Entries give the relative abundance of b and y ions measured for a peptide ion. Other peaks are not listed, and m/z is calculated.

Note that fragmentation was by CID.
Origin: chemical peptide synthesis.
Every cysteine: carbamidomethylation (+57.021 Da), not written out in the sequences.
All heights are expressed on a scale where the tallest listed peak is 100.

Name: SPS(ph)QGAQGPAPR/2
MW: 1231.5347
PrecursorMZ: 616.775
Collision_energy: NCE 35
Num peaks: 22
175.119 1 y1
185.092 4 b2
272.172 32 y2
313.174 2 y6++
343.209 4 y3
352.090 3 b3
440.262 36 y4
441.233 22 y9++
480.149 5 b4
497.283 100 y5
524.732 14 y10++
537.170 5 b5
573.259 11 y11++
608.208 58 b6
625.342 29 y6
696.379 31 y7
736.266 17 b7
753.400 44 y8
793.288 3 b8
881.459 24 y9
961.378 7 b10
1048.457 6 y10

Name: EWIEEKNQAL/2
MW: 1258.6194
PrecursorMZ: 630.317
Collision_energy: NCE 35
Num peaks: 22
203.139 12 y2
316.129 31 b2
331.198 3 y3
408.200 1 b6++
416.214 3 y7++
429.213 15 b3
445.241 7 y4
465.222 19 b7++
472.756 22 y8++
529.251 16 b8++
558.256 18 b4
564.770 100 b9++
565.796 37 y9++
573.336 76 y5
687.298 24 b5
702.378 59 y6
815.393 7 b6
831.421 96 y7
929.436 6 b7
944.505 50 y8
1057.495 13 b8
1128.532 4 b9

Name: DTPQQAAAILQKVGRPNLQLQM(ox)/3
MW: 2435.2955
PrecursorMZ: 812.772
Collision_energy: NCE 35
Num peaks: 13
682.880 10 b13++
770.935 10 y13++
789.442 30 b15++
898.514 40 y16++
934.033 40 y17++
951.531 10 b18++
998.062 40 y18++
1015.535 30 y8
1062.091 20 y19++
1072.557 50 y9
1110.618 100 y20++
1136.132 70 b21++
1137.590 30 b11

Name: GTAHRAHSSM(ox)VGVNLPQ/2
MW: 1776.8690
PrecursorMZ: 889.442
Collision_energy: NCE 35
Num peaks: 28
357.213 2 y3
471.256 2 y4
523.274 3 b5
576.272 1 b11++
594.311 3 b6
627.346 2 y6
628.309 2 y12++
654.317 5 b13++
711.339 13 b14++
726.414 5 y7
731.370 11 b7
767.881 100 b15++
774.889 3 y14++
810.407 2 y15++
816.407 18 b16++
818.402 5 b8
860.931 1 y16++
873.450 4 y8
960.482 2 y9
1047.514 2 y10
1052.469 2 b10
1151.537 8 b11
1184.573 2 y11
1208.559 2 b12
1255.610 2 y12
1307.627 8 b13
1421.670 3 b14
1534.754 24 b15

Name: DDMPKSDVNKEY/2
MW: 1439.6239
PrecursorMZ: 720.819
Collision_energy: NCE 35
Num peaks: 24
231.061 3 b2
311.124 3 y2
362.102 7 b3
439.219 11 y3
459.154 3 b4
491.746 12 y8++
501.713 2 b9++
540.272 78 y9++
553.262 10 y4
565.761 9 b10++
587.249 3 b5
605.792 80 y10++
630.282 100 b11++
652.330 22 y5
663.306 65 y11++
674.281 8 b6
767.357 6 y6
789.308 34 b7
854.389 22 y7
888.377 19 b8
982.484 8 y8
1002.420 26 b9
1079.537 46 y9
1130.515 49 b10

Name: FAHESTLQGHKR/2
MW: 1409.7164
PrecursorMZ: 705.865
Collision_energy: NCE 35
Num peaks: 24
303.214 5 y2
356.172 13 b3
440.273 3 y3
457.722 3 b8++
485.214 13 b4
486.233 3 b9++
497.294 19 y4
528.283 3 y9++
554.762 3 b10++
572.246 6 b5
596.813 100 y10++
618.810 2 b11++
625.353 21 y5
632.331 13 y11++
673.294 11 b6
738.437 12 y6
786.378 9 b7
839.485 15 y7
914.437 10 b8
926.517 53 y8
971.458 3 b9
1055.559 29 y9
1108.517 3 b10
1236.612 14 b11

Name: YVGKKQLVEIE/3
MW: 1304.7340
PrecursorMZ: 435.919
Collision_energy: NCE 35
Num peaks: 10
148.060 17 y1
261.145 3 y2
263.139 13 b2
409.250 1 b7++
448.255 1 b4
458.784 4 b8++
522.308 30 y9++
523.306 22 b9++
571.843 8 y10++
579.848 100 b10++

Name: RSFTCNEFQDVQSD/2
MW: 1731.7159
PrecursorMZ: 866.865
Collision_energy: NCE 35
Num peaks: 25
349.135 24 y3
391.209 7 b3
448.204 10 y4
492.257 2 b4
563.231 10 y5
585.753 8 b9++
643.267 51 b10++
652.287 13 b5
691.289 15 y6
692.801 63 b11++
756.830 63 b12++
766.330 13 b6
800.346 91 b13++
838.358 31 y7
895.373 47 b7
967.400 2 y8
1042.441 45 b8
1081.443 2 y9
1170.500 49 b9
1241.474 3 y10
1285.527 21 b10
1342.522 1 y11
1384.595 100 b11
1489.590 4 y12
1512.654 3 b12